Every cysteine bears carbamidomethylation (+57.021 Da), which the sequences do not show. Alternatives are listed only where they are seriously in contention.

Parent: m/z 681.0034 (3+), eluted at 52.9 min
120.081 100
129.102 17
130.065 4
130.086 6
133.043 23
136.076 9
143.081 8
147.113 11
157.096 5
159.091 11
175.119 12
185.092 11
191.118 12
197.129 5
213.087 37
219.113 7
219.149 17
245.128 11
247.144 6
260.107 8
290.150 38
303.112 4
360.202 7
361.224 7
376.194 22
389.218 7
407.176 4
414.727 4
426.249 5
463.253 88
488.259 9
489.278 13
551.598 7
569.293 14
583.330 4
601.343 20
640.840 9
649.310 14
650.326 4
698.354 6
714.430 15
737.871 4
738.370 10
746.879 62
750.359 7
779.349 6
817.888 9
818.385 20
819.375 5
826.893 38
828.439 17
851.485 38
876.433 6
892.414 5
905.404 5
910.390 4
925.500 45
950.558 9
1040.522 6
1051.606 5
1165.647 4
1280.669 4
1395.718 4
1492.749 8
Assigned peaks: {"y1+": 175.119, "y3+": 360.202, "y4+": 488.259, "y5+": 601.343, "y6+": 714.430, "y7+": 851.485, "y7++": 426.249, "y8+": 950.558, "y9+": 1051.606, "y10+": 1165.647, "y10++": 583.330, "y11+": 1280.669, "y11++": 640.840, "y12+": 1395.718, "y12++": 698.354, "y13+": 1492.749, "y13++": 746.879, "y14++": 826.893, "y15++": 876.433, "b2+": 143.081, "b3+": 290.150, "b4+": 389.218, "y13-H2O++": 737.871, "y13-NH3++": 738.370, "y14-H2O++": 817.888, "y14-NH3++": 818.385, "a4+": 361.224, "internal-PD-CO": 185.092, "internal-AF-CO": 191.118, "internal-PD": 213.087, "internal-AF": 219.113, "internal-FV-CO": 219.149, "internal-FV": 247.144, "internal-VC": 260.107, "internal-FVC": 407.176, "immonium F": 120.081, "immonium C(cam)": 133.043}
Candidate peptides:
  AAFVCPDDNTVHIIQGQR: confident
Precursor error: +1.8 ppm
Share of listed intensity explained: 63%
Backbone bonds with an ion: 15 of 17
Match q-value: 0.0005
Neutral mass: 2039.988 Da
Specificity: one end was not made by the enzyme

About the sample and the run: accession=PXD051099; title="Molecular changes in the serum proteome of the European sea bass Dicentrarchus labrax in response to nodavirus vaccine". Organism(s): Dicentrarchus labrax. Sample conditions: material: blood serum. Peptides were produced with trypsin as the protease. Data were collected on Orbitrap Exploris 480.